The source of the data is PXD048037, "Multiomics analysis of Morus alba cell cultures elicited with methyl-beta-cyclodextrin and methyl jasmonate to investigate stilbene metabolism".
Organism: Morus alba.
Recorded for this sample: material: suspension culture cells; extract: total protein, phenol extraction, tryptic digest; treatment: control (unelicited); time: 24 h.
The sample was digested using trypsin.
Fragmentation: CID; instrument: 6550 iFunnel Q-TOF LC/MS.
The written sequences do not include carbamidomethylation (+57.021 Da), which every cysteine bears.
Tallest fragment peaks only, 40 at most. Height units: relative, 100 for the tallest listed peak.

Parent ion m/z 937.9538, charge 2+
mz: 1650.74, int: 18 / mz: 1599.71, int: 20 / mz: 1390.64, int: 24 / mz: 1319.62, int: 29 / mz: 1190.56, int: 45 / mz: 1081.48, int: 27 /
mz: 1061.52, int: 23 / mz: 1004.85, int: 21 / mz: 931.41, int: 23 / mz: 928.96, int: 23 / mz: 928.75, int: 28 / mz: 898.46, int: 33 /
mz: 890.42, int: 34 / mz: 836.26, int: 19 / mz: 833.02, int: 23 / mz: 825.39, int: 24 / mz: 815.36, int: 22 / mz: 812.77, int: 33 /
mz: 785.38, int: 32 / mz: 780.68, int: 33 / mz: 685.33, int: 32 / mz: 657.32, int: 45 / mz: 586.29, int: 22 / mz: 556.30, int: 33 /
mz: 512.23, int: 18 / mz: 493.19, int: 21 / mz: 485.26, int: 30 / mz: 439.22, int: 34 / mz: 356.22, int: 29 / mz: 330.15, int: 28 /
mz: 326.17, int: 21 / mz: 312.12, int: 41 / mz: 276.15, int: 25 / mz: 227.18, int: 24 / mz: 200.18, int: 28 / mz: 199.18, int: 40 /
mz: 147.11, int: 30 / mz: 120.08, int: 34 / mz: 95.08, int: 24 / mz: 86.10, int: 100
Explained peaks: {"y1 +K": 147.11, "y2 +E": 276.15, "y3 +Y": 439.22, "y4 +F": 586.29, "y5 +A": 657.32, "y6 +Q": 785.38, "y7 +I": 898.46, "y8 +Y": 1061.52, "y9 +E": 1190.56, "y10 +E": 1319.62, "y11 +A": 1390.64, "b2 +II": 227.18, "b3 +E": 356.22, "b4 +E": 485.26, "b5 +A": 556.30, "a2": 199.18, "precursor-H2O^2": 928.96, "internal AEEY": 493.19, "L/I immonium": 86.10, "F immonium": 120.08}
Plausible peptides:
1. IIEEAEEYIQAFYEK (confident)
Mods: none | Theoretical neutral mass: 1873.8986 Da | Mass error: -2.9 ppm | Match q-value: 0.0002 | Protein match: Clathrin light chain (L484_012108, W9RNL7) | Location: 151-165